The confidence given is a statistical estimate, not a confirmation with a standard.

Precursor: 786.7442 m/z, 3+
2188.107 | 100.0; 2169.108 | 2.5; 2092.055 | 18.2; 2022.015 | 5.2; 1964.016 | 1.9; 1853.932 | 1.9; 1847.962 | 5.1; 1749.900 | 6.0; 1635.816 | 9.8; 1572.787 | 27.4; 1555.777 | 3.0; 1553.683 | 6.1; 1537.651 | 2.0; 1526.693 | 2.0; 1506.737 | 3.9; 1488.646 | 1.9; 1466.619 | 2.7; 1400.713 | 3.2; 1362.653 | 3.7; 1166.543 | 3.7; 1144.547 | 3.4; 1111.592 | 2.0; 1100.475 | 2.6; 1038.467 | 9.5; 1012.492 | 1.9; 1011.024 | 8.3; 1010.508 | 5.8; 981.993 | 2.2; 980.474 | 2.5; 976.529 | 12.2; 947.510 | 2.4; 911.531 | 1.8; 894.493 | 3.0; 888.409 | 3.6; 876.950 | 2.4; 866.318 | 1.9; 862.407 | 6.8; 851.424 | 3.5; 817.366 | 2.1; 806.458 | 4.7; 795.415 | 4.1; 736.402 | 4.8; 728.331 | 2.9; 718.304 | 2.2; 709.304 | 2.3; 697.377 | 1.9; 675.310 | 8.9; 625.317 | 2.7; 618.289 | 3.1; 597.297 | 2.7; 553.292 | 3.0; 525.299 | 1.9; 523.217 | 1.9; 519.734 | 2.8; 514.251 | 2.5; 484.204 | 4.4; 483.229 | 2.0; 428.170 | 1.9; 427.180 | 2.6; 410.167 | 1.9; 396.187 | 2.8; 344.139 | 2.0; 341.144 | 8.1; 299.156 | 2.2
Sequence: GLPAGDVLELVQKPHEGPGEMGK
Chance of being right: 0.90
Mods: none | Chemical formula: C103H168N28O33S | Monoisotopic mass: 2357.2049 Da | Mass error: +2.5 ppm | Bonds covered: 9 of 22 | Protein match: Polypeptide N-acetylgalactosaminyltransferase 1 (Galnt1, O08912) | Residues: 41-63 | Order taken from the database: G1-L2, P3-A4, V7-L8, E9-Q12, P14-E16, P18-K23
Labelled peaks: 618.29: y6; 675.31: y7; 1038.47: y10; 519.73: y10++; 1166.54: y11; 1635.82: y15; 1847.96: y17; 981.99: y18++; 1010.51: y19++; 2188.11: y21; 947.51: b10-H2O; 341.14: int. PAGD; 553.29: int. PAGDVL

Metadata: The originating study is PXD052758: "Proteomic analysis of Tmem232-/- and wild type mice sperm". The sample originates from Mus musculus. Sample details: material: sperm from caudal epididymis; time: 8 weeks old; multiplexed genotypes: Tmem232 knockout and wild type. The protease here was trypsin. Instrument of acquisition: timsTOF Pro. Fragment peaks have been charge-reduced to 1+ wherever their charge could be determined.